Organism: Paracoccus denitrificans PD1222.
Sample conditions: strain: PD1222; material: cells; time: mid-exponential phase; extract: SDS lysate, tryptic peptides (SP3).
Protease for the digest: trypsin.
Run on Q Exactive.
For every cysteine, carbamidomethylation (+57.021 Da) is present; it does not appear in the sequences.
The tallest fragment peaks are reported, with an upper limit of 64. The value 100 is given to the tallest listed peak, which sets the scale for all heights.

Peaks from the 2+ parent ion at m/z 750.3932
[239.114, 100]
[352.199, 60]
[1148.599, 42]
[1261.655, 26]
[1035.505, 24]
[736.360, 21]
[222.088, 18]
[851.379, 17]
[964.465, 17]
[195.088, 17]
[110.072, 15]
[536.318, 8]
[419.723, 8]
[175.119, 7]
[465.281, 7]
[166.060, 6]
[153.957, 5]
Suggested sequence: THILAIDQGTTSSR
Assignment confidence: 0.99
Formula: C62H106N20O23 | Calculated mass: 1498.7740 Da | Precursor error: -1.4 ppm | Explained intensity: 87% | Bonds covered: 7 of 13 | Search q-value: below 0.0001 | Protein match: Glycerol kinase (glpK, A1BAA6) | Organism: Paracoccus denitrificans | Neutral mass: 1498.772 Da | Residues whose order the peaks leave open: T1-H2, Q8-S13
Fragment ions: imm. H (110.072) | y1 (175.119) | b2 (239.114) | b3 (352.199) | b4 (465.281) | b5 (536.318) | y7 (736.360) | y8 (851.379) | y9 (964.465) | y10 (1035.505) | y11 (1148.599) | y12 (1261.655)